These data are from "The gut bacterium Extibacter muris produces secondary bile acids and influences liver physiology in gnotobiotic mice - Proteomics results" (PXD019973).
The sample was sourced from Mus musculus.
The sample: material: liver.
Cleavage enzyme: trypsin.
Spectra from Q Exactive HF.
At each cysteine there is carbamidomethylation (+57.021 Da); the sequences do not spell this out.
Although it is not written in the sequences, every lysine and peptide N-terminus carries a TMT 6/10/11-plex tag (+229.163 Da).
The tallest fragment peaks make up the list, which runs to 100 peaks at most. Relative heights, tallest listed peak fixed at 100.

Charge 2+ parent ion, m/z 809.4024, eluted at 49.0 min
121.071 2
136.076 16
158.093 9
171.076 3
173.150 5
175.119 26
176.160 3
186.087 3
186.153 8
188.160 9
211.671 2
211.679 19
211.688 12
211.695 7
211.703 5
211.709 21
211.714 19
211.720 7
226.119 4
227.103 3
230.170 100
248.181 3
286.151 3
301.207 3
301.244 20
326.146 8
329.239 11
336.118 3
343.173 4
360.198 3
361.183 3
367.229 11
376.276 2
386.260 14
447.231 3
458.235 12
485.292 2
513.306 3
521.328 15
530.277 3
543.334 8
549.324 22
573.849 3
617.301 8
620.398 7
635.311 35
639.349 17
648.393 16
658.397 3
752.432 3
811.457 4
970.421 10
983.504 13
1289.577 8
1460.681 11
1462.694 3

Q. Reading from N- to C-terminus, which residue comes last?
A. Arginine, R.

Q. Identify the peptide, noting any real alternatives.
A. VGYVYGDSTSGQR (90%)

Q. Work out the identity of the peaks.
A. 136.08 immonium Y, 158.09 y1-NH3, 175.12 y1, 186.09 int. GQ, 230.17 whole tag, 286.15 y2-NH3, 301.24 a1, 329.24 b1, 336.12 int. YGD, 343.17 y3-NH3, 360.20 y3, 386.26 b2, 447.23 y4, 521.33 a3, 549.32 b3, 617.30 y6-H2O, 620.40 a4, 635.31 y6, 648.39 b4, 811.46 b5, 970.42 y9, 983.50 b7, 1289.58 y12

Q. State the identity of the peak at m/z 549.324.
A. m/z 549.324 is due to b3, that is, the first 3 residues (VGY), charge 1+.

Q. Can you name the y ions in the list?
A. y1, y3, y4, y6, y9 and y12.

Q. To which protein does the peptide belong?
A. Sterol carrier protein 2 (Scp2, P32020), residues 62 to 74.